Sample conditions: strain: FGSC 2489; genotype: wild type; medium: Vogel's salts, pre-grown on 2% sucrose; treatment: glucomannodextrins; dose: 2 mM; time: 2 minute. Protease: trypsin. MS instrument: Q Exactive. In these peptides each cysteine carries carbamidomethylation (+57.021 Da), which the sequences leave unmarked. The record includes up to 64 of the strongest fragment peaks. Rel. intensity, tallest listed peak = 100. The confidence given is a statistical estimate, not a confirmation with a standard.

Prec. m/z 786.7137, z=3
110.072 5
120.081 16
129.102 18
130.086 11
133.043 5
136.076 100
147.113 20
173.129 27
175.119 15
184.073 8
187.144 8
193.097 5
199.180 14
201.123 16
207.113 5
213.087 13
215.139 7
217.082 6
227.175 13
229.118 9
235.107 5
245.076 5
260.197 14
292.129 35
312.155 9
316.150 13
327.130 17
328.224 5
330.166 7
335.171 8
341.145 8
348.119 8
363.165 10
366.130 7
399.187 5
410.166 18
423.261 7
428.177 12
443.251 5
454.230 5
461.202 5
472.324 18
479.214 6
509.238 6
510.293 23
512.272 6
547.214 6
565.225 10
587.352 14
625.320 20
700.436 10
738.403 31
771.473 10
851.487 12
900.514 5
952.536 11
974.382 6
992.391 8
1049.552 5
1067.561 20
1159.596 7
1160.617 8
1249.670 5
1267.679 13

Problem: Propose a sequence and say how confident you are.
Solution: {"AGYASDPDNTVSIDTLLDSYIK": "99%"}

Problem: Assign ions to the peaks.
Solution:
147.113	y1
260.197	y2
423.261	y3
510.293	y4
625.320	y5
738.403	y6
851.487	y7
952.536	y8
1067.561	y9
1267.679	y11
292.129	b3
363.165	b4
565.225	b6
992.391	b10
129.102	y1-H2O
130.086	y1-NH3
1049.552	y9-H2O
1249.670	y11-H2O
547.214	b6-H2O
974.382	b10-H2O
335.171	a4
173.129	int. TV-CO
187.144	int. TL-CO
199.180	int. LL-CO
201.123	int. TV
207.113	int. YA-CO
213.087	int. DP
215.139	int. TL
217.082	int. DT
227.175	int. LL
229.118	int. ID
235.107	int. YA
312.155	int. IDT-H2O
316.150	int. SID
327.130	int. PDN
328.224	int. TLL
330.166	int. IDT
348.119	int. DSY-H2O
366.130	int. DSY
428.177	int. PDNT
443.251	int. IDTL
479.214	int. LDSY
136.076	imm. Y